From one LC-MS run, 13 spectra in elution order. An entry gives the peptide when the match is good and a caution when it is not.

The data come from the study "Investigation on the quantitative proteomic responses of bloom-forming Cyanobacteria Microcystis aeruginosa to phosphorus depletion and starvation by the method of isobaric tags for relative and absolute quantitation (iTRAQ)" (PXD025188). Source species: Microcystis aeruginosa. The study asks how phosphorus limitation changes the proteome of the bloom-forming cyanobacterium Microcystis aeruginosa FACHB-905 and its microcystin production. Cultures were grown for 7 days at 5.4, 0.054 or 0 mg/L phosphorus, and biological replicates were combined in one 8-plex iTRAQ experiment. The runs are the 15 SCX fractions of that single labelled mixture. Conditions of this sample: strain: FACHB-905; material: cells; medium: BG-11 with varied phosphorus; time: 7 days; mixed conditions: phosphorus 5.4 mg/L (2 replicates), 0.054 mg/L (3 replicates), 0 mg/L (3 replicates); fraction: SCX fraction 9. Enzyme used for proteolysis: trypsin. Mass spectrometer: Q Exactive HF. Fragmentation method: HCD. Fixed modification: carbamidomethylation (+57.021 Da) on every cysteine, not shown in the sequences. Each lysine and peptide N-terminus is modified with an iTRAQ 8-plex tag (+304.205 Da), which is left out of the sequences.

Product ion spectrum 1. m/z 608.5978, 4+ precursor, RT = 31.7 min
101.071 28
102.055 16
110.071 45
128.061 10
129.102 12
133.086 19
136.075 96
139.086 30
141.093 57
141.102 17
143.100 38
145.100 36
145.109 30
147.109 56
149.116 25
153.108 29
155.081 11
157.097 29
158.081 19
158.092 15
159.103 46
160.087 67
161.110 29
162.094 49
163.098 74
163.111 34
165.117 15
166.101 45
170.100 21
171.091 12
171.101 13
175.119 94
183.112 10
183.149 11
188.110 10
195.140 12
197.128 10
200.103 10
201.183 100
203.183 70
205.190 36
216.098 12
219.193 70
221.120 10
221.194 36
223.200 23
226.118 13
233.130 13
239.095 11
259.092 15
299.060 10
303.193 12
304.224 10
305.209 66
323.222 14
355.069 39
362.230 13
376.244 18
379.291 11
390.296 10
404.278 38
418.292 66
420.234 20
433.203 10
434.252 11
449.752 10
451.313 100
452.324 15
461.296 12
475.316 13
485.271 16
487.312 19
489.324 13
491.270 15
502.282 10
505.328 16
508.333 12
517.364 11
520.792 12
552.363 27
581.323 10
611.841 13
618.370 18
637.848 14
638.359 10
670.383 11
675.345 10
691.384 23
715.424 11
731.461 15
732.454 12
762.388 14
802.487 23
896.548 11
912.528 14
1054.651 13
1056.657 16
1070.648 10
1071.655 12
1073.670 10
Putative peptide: ISVQSNNNLLIGSAYTK with an M+1 precursor (uncertain)
Peak assignments:
451.31 → y1
552.36 → y2
715.42 → y3
418.29 → b1
505.33 → b2
732.45 → b4
487.31 → b2-H2O
390.30 → a1
101.07 → immonium Q
136.08 → immonium Y
305.21 → tag ion

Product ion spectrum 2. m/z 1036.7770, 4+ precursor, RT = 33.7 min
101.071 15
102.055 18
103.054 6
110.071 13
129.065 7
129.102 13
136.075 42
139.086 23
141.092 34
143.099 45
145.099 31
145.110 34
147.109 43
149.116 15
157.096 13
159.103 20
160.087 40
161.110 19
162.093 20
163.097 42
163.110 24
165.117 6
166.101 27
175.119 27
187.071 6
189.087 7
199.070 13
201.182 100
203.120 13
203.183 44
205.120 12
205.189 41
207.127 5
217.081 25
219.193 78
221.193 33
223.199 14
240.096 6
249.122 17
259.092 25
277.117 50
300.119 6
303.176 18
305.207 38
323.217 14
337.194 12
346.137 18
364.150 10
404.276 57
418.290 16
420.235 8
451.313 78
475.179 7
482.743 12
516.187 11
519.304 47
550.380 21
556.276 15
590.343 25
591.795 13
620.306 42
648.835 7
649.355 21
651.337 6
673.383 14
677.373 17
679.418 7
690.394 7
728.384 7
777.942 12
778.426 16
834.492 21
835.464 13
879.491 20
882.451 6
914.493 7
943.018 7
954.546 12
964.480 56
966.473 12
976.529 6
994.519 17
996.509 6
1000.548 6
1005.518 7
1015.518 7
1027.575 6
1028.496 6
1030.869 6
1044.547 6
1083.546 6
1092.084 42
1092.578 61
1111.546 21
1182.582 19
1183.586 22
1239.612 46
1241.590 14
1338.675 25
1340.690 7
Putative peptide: VDASTGEFAGVFESEQPSDTDLGAKDAEEVK with an M+3 precursor (probable)
Molecular formula: C158[13C]21H282N43[15N]3O65
Calculated monoisotopic mass: 4140.0791 Da
Stretches of unproven order: G6-E7, F12-Q16, P17-D21, G23-K25, A27-E28
Peak assignments:
451.31 → y1
550.38 → y2
679.42 → y3
879.49 → y5
994.52 → y6
777.94 → y9 2+
834.49 → y10 2+
1092.08 → y15 2+
728.38 → y15 3+
404.28 → b1
519.30 → b2
590.34 → b3
677.37 → b4
778.43 → b5
964.48 → b7
1111.55 → b8
1182.58 → b9
1239.61 → b10
1338.68 → b11
976.53 → y6-H2O
1083.55 → y15-NH3 2+
300.12 → internal PSD
516.19 → internal PSDTD
101.07 → immonium Q
102.06 → immonium E
305.21 → tag ion
1092.58 → y15 2+ iso1
1183.59 → b9 iso1

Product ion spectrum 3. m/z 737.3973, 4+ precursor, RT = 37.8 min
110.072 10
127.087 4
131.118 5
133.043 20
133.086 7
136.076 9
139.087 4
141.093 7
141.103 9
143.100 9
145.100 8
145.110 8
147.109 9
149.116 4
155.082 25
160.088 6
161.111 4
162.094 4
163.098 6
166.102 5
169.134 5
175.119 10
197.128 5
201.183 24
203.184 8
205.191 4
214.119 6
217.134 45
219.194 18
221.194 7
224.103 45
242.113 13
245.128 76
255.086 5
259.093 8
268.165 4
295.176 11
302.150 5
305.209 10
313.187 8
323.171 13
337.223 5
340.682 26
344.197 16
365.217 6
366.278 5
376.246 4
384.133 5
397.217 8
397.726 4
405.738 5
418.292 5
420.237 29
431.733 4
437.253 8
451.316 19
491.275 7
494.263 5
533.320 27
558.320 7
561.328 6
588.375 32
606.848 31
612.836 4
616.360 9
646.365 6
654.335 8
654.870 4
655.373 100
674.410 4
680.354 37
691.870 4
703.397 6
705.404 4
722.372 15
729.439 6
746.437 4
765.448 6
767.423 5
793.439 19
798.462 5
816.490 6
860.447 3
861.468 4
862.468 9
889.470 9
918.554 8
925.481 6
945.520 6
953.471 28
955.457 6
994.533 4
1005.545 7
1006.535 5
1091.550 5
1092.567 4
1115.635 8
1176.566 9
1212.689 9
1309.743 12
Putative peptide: DIM(+15.99)LCPGSVPFVPPGIEIDHK with an M+1 precursor (secure)
Molecular formula: C119[13C]14H213N31[15N]2O37S2
Calculated monoisotopic mass: 2944.5652 Da
Stretches of unproven order: P6-V12, G15-I16
Peak assignments:
451.32 → y1
588.38 → y2
703.40 → y3
816.49 → y4
945.52 → y5
1115.64 → y7
558.32 → y7 2+
1212.69 → y8
606.85 → y8 2+
1309.74 → y9
655.37 → y9 2+
437.25 → y9 3+
420.24 → b1
533.32 → b2
680.35 → b3
793.44 → b4
953.47 → b5
798.46 → y4-H2O
646.37 → y9-H2O 2+
616.36 → b3-CH4SO
729.44 → b4-CH4SO
889.47 → b5-CH4SO
1176.57 → b8-H2O
765.45 → a4
925.48 → a5
224.10 → internal PGS-H2O
242.11 → internal PGS
268.17 → internal PGI
344.20 → internal VPF
365.22 → internal PPGI
494.26 → internal PPGIE
110.07 → immonium H
133.04 → immonium C(cam)
305.21 → tag ion

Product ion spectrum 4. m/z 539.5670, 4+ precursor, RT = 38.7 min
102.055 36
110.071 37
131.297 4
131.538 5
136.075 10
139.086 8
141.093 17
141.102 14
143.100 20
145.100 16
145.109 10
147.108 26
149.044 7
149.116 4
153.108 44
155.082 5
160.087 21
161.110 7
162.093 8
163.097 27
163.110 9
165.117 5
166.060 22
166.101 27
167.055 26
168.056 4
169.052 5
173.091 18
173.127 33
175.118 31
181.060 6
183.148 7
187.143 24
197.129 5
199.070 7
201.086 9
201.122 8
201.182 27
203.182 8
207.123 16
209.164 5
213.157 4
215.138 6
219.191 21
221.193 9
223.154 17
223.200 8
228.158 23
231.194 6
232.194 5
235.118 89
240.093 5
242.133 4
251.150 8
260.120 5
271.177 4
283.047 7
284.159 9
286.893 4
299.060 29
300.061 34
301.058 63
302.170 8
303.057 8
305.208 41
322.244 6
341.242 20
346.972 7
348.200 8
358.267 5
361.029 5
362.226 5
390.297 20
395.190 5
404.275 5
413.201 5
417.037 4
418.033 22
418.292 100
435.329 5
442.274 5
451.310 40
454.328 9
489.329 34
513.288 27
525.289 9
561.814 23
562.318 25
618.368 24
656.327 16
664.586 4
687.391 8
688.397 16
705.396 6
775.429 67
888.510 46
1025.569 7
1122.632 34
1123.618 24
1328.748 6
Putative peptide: LAESLTIPHISTGEILR with an M+1 precursor (secure)
Molecular formula: C89[13C]7H164N25[15N]O29
Calculated monoisotopic mass: 2153.2363 Da
Stretches of unproven order: L5-I7, T12-L16
Peak assignments:
175.12 → y1
688.40 → y6
775.43 → y7
888.51 → y8
1025.57 → y9
513.29 → y9 2+
1122.63 → y10
561.81 → y10 2+
418.29 → b1
489.33 → b2
618.37 → b3
705.40 → b4
271.18 → y2-NH3
687.39 → b4-H2O
390.30 → a1
284.16 → internal SLT-H2O
302.17 → internal SLT
348.20 → internal IPH
102.06 → immonium E
110.07 → immonium H
562.32 → y10 2+ iso1

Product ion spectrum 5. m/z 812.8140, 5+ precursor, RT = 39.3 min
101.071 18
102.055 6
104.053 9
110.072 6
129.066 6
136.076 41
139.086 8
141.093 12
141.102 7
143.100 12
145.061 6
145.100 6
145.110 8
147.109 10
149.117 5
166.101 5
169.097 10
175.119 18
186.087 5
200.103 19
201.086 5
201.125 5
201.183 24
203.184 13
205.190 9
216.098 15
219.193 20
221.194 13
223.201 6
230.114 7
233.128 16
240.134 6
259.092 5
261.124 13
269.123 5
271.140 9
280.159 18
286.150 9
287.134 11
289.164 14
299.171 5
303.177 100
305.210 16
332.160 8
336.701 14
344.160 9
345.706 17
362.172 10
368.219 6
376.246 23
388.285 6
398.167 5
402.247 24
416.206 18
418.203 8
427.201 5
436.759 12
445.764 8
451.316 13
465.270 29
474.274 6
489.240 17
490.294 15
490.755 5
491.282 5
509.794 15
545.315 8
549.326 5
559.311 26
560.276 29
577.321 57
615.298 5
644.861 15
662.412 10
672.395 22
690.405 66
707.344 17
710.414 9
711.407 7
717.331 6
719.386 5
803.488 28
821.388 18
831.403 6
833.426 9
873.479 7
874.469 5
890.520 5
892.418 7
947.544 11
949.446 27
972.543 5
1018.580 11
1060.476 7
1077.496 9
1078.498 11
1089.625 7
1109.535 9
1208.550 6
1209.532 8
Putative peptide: ANSLISGAAQAVYN(+0.98)KYPYTTQMQGANFAADQR with an M+1 precursor (favoured); or ANSLISGAAQAVYNKYPYTTQMQ(+0.98)GANFAADQR with an M+1 precursor (outside chance)
Peak assignments under the best match:
175.12 → y1
303.18 → y2
418.20 → y3
489.24 → y4
560.28 → y5
707.34 → y6
821.39 → y7
892.42 → y8
949.45 → y9
1077.50 → y10
1208.55 → y11
376.25 → b1
490.29 → b2
577.32 → b3
690.41 → b4
803.49 → b5
890.52 → b6
947.54 → b7
1018.58 → b8
1089.63 → b9
286.15 → y2-NH3
1060.48 → y10-NH3
559.31 → b3-H2O
672.40 → b4-H2O
549.33 → a3
662.41 → a4
129.07 → internal GA
145.06 → internal SG
186.09 → internal QG
200.10 → internal AQ
201.13 → internal SL
216.10 → internal SGA
230.11 → internal TQ
233.13 → internal YP-CO
261.12 → internal YP
271.14 → internal AAQ
287.13 → internal SGAA
299.17 → internal QAV
344.16 → internal PYT-H2O
362.17 → internal PYT
101.07 → immonium Q
104.05 → immonium M
136.08 → immonium Y
305.21 → tag ion
1078.50 → y10 iso1

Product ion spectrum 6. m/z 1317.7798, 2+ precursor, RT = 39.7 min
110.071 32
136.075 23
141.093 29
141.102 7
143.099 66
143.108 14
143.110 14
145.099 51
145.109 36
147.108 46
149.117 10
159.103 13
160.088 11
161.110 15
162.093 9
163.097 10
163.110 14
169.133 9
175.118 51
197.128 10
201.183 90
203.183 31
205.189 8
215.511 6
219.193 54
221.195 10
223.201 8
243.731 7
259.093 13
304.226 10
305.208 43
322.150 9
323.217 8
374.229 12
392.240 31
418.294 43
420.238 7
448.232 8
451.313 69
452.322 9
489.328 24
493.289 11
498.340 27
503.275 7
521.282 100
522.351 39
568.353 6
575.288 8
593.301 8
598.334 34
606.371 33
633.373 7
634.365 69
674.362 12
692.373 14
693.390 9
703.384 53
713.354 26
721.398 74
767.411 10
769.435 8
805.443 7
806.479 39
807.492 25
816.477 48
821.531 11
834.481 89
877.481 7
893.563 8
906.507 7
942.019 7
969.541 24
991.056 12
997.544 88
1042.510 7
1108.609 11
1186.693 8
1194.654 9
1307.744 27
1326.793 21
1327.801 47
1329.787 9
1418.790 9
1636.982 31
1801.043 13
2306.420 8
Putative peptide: SEISLYPVIPSHLASVIAK with an M+2 precursor (secure)
Molecular formula: C108[13C]14H202N28[15N]2O33
Calculated monoisotopic mass: 2631.5461 Da
Stretches of unproven order: P7-I9, P10-A14, S15-I17
Peak assignments:
451.31 → y1
522.35 → y2
821.53 → y5
1326.79 → y10
392.24 → b1
521.28 → b2
634.37 → b3
721.40 → b4
834.48 → b5
997.54 → b6
906.51 → b14 2+
503.28 → b2-H2O
703.38 → b4-H2O
816.48 → b5-H2O
805.44 → b12-H2O 2+
493.29 → a2
606.37 → a3
322.15 → internal PSH
593.30 → internal PSHLAS
110.07 → immonium H
136.08 → immonium Y
305.21 → tag ion
1327.80 → y10 iso1

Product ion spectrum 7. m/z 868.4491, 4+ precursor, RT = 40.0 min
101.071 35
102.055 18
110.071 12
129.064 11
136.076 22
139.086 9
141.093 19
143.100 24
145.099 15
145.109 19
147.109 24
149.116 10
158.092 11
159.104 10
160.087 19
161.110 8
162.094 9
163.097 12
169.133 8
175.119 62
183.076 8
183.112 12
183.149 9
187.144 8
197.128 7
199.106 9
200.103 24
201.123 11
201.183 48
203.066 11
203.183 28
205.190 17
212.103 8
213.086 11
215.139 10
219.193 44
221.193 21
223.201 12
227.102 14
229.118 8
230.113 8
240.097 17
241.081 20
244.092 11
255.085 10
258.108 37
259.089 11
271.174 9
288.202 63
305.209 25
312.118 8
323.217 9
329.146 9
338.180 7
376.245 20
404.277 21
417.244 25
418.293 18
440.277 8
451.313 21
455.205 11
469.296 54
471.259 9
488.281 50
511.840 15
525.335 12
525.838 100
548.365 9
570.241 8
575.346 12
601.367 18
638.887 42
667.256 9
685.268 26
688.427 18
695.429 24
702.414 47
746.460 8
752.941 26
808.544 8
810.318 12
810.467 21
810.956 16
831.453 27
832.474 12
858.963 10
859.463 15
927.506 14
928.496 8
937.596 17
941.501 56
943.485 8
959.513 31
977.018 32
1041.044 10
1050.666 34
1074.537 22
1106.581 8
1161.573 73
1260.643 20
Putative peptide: AKELPELDDDFAQEVSDQETIAELR with an M+1 precursor (secure)
Molecular formula: C136[13C]14H241N37[15N]2O54
Calculated monoisotopic mass: 3468.7721 Da
Stretches of unproven order: P5-E6, D10-F11
Peak assignments:
175.12 → y1
288.20 → y2
417.24 → y3
488.28 → y4
601.37 → y5
702.41 → y6
831.45 → y7
959.51 → y8
1074.54 → y9
1161.57 → y10
1260.64 → y11
376.25 → b1
808.54 → b2
937.60 → b3
469.30 → b3 2+
1050.67 → b4
525.84 → b4 2+
638.89 → b6 2+
695.43 → b7 2+
752.94 → b8 2+
810.47 → b9 2+
941.50 → b11 2+
977.02 → b12 2+
1041.04 → b13 2+
158.09 → y1-NH3
271.17 → y2-NH3
471.26 → y4-NH3
858.96 → b10-H2O 2+
859.46 → b10-NH3 2+
187.14 → internal TI-CO
197.13 → internal TI-H2O
199.11 → internal PE-CO
200.10 → internal AQ
201.12 → internal LD-CO
203.07 → internal SD
215.14 → internal TI
227.10 → internal PE
229.12 → internal LD
230.11 → internal QE-CO
240.10 → internal QE-H2O
244.09 → internal DQ
258.11 → internal QE
329.15 → internal AQE
570.24 → internal PELDD
685.27 → internal PELDDD
101.07 → immonium Q
102.06 → immonium E
305.21 → tag ion

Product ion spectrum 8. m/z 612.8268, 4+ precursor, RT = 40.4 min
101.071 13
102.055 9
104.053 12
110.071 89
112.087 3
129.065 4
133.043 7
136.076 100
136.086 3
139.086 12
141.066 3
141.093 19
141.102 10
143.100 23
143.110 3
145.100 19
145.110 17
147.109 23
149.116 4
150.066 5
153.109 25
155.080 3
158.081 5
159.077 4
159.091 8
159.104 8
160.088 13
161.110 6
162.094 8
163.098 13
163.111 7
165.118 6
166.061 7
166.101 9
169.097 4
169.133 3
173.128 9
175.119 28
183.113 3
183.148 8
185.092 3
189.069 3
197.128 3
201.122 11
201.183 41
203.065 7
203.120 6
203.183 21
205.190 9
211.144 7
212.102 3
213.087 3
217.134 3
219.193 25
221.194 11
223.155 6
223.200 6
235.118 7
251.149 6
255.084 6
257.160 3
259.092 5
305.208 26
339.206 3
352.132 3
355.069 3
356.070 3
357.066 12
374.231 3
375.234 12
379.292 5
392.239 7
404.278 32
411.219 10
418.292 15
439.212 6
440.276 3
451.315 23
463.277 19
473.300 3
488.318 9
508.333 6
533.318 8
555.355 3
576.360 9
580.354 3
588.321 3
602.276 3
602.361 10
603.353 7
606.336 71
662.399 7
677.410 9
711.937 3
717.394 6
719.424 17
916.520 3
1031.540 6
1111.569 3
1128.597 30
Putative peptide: VSDLYGMIHPNSLN(+0.98)NLTVR (uncertain); or VSDLYGMIHPN(+0.98)SLNNLTVR (outside chance); or VSDLYGMIHPNSLNN(+0.98)LTVR (outside chance)
Peak assignments under the best match:
175.12 → y1
375.23 → y3
488.32 → y4
602.36 → y5
717.39 → y6
1031.54 → y9
1128.60 → y10
404.28 → b1
606.34 → b3
719.42 → b4
257.16 → y2-NH3
1111.57 → y10-NH3
473.30 → b2-H2O
352.13 → internal YGM
439.21 → internal GMIH
104.05 → immonium M
110.07 → immonium H
112.09 → immonium R-NH3
136.08 → immonium Y

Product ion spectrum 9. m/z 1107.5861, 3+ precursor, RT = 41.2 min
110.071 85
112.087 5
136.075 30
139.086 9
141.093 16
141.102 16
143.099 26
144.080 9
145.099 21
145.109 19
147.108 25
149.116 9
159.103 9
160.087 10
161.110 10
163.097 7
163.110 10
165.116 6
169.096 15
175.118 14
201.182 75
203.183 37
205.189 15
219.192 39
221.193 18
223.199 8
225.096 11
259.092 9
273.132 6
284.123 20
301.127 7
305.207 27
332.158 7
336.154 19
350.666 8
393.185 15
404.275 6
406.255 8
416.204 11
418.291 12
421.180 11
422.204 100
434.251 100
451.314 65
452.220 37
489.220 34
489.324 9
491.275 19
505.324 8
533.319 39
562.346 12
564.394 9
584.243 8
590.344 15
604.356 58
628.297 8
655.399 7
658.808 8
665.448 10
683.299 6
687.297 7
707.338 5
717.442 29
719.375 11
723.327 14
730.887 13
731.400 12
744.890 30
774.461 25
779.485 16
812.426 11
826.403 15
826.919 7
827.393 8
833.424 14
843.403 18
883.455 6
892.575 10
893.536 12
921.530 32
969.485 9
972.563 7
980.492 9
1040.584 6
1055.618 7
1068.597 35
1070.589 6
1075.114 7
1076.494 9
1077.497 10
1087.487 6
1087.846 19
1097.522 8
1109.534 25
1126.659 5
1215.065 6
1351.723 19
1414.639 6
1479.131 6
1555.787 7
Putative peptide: EVAIGFFPADHYIGDQEAYINTLK with an M+1 precursor (probable)
Molecular formula: C140[13C]14H231N35[15N]2O44
Calculated monoisotopic mass: 3318.7386 Da
Stretches of unproven order: P8-D10, Y12-E17
Peak assignments:
451.31 → y1
564.39 → y2
665.45 → y3
779.49 → y4
892.58 → y5
1055.62 → y6
1126.66 → y7
434.25 → b1
533.32 → b2
604.36 → b3
717.44 → b4
774.46 → b5
921.53 → b6
1068.60 → b7
1351.72 → b10
744.89 → b11 2+
1097.52 → b17 2+
406.26 → a1
505.32 → a2
893.54 → a6
284.12 → internal PAD
421.18 → internal PADH
584.24 → internal PADHY
110.07 → immonium H
136.08 → immonium Y

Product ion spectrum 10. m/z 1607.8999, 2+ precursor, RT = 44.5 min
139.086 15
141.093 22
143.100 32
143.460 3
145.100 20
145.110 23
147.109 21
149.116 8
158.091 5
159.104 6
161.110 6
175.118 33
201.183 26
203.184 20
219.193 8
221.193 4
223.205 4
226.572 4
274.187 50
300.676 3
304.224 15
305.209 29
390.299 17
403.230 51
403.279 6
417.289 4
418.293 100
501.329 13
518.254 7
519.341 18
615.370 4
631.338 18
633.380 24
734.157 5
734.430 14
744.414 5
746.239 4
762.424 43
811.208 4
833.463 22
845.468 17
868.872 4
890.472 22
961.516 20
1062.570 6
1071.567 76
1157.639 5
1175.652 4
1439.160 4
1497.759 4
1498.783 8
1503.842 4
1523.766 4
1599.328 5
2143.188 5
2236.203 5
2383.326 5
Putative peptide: ITNEAGATISTFSLKPETILDEVR with an M+1 precursor (secure)
Molecular formula: C128[13C]14H237N35[15N]2O46
Calculated monoisotopic mass: 3212.7754 Da
Stretches of unproven order: S10-L14, P16-E17
Peak assignments:
175.12 → y1
274.19 → y2
403.23 → y3
518.25 → y4
631.34 → y5
744.41 → y6
845.47 → y7
1071.57 → y9
1503.84 → y10
418.29 → b1
519.34 → b2
633.38 → b3
762.42 → b4
833.46 → b5
890.47 → b6
961.52 → b7
1062.57 → b8
1175.65 → b9
2143.19 → b15
158.09 → y1-NH3
2236.20 → y17-NH3
501.33 → b2-H2O
615.37 → b3-H2O
1157.64 → b9-H2O
390.30 → a1
734.43 → a4
305.21 → tag ion

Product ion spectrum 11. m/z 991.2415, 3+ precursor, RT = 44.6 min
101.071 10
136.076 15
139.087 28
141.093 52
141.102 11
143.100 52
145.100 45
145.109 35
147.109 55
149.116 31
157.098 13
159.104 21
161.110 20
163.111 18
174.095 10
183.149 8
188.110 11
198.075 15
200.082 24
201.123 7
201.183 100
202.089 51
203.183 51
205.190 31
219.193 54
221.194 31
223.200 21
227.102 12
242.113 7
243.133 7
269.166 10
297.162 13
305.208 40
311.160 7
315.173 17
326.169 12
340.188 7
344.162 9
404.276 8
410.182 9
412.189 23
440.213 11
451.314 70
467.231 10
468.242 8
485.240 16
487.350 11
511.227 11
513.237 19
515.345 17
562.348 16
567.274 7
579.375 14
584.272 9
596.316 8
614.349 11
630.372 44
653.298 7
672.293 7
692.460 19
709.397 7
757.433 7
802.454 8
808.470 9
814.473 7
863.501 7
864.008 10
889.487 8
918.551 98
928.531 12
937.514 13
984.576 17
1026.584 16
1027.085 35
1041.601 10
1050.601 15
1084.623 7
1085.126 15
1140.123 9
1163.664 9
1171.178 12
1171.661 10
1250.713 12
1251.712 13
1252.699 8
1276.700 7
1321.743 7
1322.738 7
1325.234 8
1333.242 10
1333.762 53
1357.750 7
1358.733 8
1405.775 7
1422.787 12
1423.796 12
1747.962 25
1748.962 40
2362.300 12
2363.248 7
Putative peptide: PLDTASILEVLRPVQDPELQK with an M+2 precursor (probable); or PLDTASILEVLRPVQ(+0.98)DPELQK with an M+1 precursor (outside chance)
Molecular formula: C119[13C]14H225N33[15N]2O40
Calculated monoisotopic mass: 2968.7058 Da
Stretches of unproven order: P1-L2, T4-A5, L8-E9, V10-L11, P13-D16, P17-E18
Peak assignments under the best match:
451.31 → y1
579.38 → y2
692.46 → y3
918.55 → y5
1357.75 → y9
757.43 → y10 2+
863.50 → y12 2+
984.58 → y14 2+
1084.62 → y16 2+
515.35 → b2
630.37 → b3
802.45 → b5
889.49 → b6
1026.58 → b16 2+
562.35 → y2-NH3
487.35 → a2
101.07 → immonium Q
305.21 → tag ion
864.01 → y12 2+ iso1
1027.09 → b16 2+ iso1
1085.13 → y16 2+ iso1

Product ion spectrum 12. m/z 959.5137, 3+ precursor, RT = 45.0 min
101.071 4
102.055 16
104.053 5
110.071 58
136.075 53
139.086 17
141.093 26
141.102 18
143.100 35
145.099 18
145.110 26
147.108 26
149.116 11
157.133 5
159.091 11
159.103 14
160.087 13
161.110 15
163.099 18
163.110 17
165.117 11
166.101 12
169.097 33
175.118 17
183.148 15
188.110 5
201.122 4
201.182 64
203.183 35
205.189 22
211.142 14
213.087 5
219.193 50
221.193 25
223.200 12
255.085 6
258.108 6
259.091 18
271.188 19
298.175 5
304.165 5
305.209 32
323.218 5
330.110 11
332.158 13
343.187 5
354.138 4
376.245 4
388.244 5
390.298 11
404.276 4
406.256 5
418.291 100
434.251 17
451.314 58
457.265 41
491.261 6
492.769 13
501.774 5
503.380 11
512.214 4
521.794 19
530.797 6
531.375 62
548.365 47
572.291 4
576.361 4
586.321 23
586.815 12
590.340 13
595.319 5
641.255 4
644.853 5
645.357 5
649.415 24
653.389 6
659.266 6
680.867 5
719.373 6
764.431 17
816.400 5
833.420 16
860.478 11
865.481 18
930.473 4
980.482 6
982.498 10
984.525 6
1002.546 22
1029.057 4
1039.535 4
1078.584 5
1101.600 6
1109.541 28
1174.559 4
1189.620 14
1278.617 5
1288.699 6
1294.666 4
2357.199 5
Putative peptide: LLPACVTEVAEGMVVHTDTPK with an M+1 precursor (probable)
Molecular formula: C112[13C]14H211N31[15N]2O38S2
Calculated monoisotopic mass: 2874.5445 Da
Stretches of unproven order: P3-V14
Peak assignments:
451.31 → y1
548.37 → y2
649.42 → y3
764.43 → y4
865.48 → y5
1002.55 → y6
501.77 → y6 2+
1101.60 → y7
418.29 → b1
531.38 → b2
984.53 → y6-H2O
492.77 → y6-H2O 2+
390.30 → a1
503.38 → a2
258.11 → internal AEG
354.14 → internal HTD
102.06 → immonium E
104.05 → immonium M
110.07 → immonium H
305.21 → tag ion

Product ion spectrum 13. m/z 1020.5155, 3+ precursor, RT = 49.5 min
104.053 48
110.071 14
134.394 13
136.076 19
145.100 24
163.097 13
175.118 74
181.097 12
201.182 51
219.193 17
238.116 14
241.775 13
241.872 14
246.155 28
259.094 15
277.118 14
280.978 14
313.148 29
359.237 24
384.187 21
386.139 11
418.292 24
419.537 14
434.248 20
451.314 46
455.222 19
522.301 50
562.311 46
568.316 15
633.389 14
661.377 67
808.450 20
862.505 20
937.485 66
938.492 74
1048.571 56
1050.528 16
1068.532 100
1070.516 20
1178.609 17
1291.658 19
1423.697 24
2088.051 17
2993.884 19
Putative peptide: EQVFEMPTGGAAIMNEGENLLYLAR with an M+2 precursor (secure)
Molecular formula: C127[13C]7H213N34[15N]O42S2
Calculated monoisotopic mass: 3056.5254 Da
Stretches of unproven order: P7-M14, N15-E16, G17-E18, N19-L21
Peak assignments:
175.12 → y1
246.16 → y2
359.24 → y3
522.30 → y4
862.51 → y7
1048.57 → y9
1291.66 → y11
434.25 → b1
562.31 → b2
661.38 → b3
808.45 → b4
937.49 → b5
1068.53 → b6
1050.53 → b6-H2O
633.39 → a3
277.12 → internal FE
313.15 → internal PTGG
384.19 → internal PTGGA
455.22 → internal PTGGAA
104.05 → immonium M
136.08 → immonium Y
938.49 → b5 iso1